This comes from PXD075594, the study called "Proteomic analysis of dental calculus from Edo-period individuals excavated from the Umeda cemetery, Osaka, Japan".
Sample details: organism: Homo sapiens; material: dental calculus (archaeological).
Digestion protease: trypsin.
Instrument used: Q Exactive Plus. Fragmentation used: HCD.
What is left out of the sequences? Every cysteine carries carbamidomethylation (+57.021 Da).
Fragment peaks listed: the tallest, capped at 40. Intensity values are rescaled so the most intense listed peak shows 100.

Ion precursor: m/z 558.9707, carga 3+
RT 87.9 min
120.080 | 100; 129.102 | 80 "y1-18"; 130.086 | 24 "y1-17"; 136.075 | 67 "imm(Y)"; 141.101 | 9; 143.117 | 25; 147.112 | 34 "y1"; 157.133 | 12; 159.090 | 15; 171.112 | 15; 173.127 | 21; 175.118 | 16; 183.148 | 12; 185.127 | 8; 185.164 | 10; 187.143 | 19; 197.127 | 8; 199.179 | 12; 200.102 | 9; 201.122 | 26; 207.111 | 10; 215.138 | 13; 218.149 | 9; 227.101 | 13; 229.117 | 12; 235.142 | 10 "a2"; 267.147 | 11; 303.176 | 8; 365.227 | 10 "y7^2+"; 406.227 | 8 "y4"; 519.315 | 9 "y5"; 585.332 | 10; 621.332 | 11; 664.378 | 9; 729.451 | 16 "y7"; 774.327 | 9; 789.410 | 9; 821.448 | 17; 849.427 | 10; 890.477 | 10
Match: VYAVEPEASPLLTTGK (90%)
Mods: none
Mass error: +1.6 ppm
Explained intensity: 35%
Measured neutral mass: 1673.890 Da
Stretches of unproven order: V1-S9, P10-L11, T13-G15